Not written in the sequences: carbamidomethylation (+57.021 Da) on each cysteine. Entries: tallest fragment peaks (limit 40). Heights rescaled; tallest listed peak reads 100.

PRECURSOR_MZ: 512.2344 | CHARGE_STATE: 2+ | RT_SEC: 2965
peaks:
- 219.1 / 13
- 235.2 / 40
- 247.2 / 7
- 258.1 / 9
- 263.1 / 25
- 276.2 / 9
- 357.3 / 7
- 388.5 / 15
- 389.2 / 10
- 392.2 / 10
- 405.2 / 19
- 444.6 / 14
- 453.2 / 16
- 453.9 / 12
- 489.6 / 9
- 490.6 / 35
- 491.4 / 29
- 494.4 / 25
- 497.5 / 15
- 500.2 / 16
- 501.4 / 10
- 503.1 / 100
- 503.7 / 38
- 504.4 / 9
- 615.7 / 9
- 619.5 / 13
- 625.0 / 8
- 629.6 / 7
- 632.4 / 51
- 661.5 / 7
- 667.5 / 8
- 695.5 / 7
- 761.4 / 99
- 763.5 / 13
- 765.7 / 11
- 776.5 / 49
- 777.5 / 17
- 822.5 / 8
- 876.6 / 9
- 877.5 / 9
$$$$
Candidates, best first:
- DFENIEEK | 99%
Modified residues: none | Molecular formula: C44H66N10O18 | Precursor error: -1.4 ppm | Intensity explained: 47% | Bond coverage: 5 of 7 | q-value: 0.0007
Peak annotations:
a2 235.2
y2-H2O 258.1
b2 263.1
y2 276.2
b3 392.2
y3 405.2
precursor-H2O 2+ 503.1
b5 619.5
y5 632.4
y6 761.4
b7 877.5

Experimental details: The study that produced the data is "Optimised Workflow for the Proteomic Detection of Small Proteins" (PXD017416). Sampled organism(s): Bacillus subtilis subsp. subtilis str. 168. Experimental condition: strain: 168 trp+; material: cells; extract: Lys-C digest; method: LTQ Orbitrap Elite, CID. Fragmentation method: CID. The fragment scans are low resolution (about ±0.5 m/z).